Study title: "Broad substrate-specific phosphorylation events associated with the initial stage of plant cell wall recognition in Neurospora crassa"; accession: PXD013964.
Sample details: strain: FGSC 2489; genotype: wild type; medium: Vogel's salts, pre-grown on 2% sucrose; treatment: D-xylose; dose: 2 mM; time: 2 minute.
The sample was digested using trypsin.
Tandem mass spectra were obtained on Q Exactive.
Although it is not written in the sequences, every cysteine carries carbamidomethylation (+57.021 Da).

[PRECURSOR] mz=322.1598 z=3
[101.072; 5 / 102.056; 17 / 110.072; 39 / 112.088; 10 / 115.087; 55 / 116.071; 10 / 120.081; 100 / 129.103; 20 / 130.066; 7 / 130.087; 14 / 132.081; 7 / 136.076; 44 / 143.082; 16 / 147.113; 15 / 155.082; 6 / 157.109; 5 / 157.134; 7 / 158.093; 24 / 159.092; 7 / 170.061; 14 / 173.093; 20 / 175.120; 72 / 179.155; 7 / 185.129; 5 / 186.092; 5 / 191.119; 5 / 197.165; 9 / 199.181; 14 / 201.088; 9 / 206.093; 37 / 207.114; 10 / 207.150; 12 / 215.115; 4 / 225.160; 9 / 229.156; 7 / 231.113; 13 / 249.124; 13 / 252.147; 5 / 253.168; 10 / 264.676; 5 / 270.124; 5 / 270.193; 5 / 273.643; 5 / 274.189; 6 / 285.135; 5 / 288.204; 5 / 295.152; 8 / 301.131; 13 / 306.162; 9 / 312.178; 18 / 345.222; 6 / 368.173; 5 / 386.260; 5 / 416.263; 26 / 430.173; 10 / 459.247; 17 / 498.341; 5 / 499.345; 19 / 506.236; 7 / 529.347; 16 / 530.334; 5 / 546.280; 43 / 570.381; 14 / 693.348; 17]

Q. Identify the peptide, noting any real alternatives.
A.
1. AAEFSFHR (0.99)

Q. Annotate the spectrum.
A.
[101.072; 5 [unknown] / 102.056; 17 [Imm-E] / 110.072; 39 [Imm-H] / 112.088; 10 [Imm-R-NH3] / 115.087; 55 [a2] / 116.071; 10 [unknown] / 120.081; 100 [Imm-F] / 129.103; 20 [unknown] / 130.066; 7 [unknown] / 130.087; 14 [unknown] / 132.081; 7 [unknown] / 136.076; 44 [unknown] / 143.082; 16 [b2] / 147.113; 15 [unknown] / 155.082; 6 [unknown] / 157.109; 5 [y1-H2O] / 157.134; 7 [unknown] / 158.093; 24 [y1-NH3] / 159.092; 7 [unknown] / 170.061; 14 [unknown] / 173.093; 20 [int AE-CO] / 175.120; 72 [y1] / 179.155; 7 [unknown] / 185.129; 5 [unknown] / 186.092; 5 [unknown] / 191.119; 5 [unknown] / 197.165; 9 [unknown] / 199.181; 14 [unknown] / 201.088; 9 [int AE] / 206.093; 37 [unknown] / 207.114; 10 [unknown] / 207.150; 12 [unknown] / 215.115; 4 [unknown] / 225.160; 9 [unknown] / 229.156; 7 [unknown] / 231.113; 13 [unknown] / 249.124; 13 [unknown] / 252.147; 5 [unknown] / 253.168; 10 [unknown] / 264.676; 5 [unknown] / 270.124; 5 [unknown] / 270.193; 5 [unknown] / 273.643; 5 [y4++] / 274.189; 6 [unknown] / 285.135; 5 [int FH] / 288.204; 5 [unknown] / 295.152; 8 [y2-NH3] / 301.131; 13 [unknown] / 306.162; 9 [unknown] / 312.178; 18 [y2] / 345.222; 6 [unknown] / 368.173; 5 [unknown] / 386.260; 5 [unknown] / 416.263; 26 [unknown] / 430.173; 10 [unknown] / 459.247; 17 [y3] / 498.341; 5 [unknown] / 499.345; 19 [unknown] / 506.236; 7 [unknown] / 529.347; 16 [unknown] / 530.334; 5 [unknown] / 546.280; 43 [y4] / 570.381; 14 [unknown] / 693.348; 17 [y5]]

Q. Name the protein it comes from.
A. Ser/Thr protein phosphatase (NCU00665, Q7SHY7), residues 317 to 324.

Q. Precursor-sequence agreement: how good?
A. Theory gives m/z 322.1594; the error is then +1.4 ppm.

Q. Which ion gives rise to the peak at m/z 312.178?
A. Assignment for m/z 312.178: y2, i.e. the last 2 residues (HR), charge 1+.